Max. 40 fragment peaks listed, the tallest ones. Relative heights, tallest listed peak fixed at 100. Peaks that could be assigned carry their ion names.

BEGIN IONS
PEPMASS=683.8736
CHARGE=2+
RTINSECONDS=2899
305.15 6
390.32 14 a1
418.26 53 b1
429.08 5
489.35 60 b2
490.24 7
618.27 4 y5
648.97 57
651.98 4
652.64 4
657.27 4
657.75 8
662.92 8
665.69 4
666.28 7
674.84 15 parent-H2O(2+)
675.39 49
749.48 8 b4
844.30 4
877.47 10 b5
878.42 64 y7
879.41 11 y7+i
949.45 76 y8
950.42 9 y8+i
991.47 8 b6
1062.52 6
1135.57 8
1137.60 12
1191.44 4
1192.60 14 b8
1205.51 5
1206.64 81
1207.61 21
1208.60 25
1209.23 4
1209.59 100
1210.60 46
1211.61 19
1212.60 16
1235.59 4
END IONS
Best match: [+304.2071]-LAPYQNSNR (prob. 95%)
Molecular formula: C53[13C]7H96N16[15N]2O18
Calculated mass: 1365.7326 Da
Precursor error: +0.1 ppm
Bond coverage: 6 of 8
Precursor neutral mass: 1365.733 Da
Residues whose order the peaks leave open: P3-Y4, S7-N8

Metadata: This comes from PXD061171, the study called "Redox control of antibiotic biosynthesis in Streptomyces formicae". Biological source: Streptomyces formicae. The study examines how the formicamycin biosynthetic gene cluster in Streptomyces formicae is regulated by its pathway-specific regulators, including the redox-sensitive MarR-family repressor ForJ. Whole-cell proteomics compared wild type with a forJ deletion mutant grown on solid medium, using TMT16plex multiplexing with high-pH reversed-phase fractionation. The peptides result from digestion with trypsin. Spectra were acquired by CID fragmentation; the instrument was Orbitrap Eclipse. Expect fragment mass errors of up to 0.5 m/z.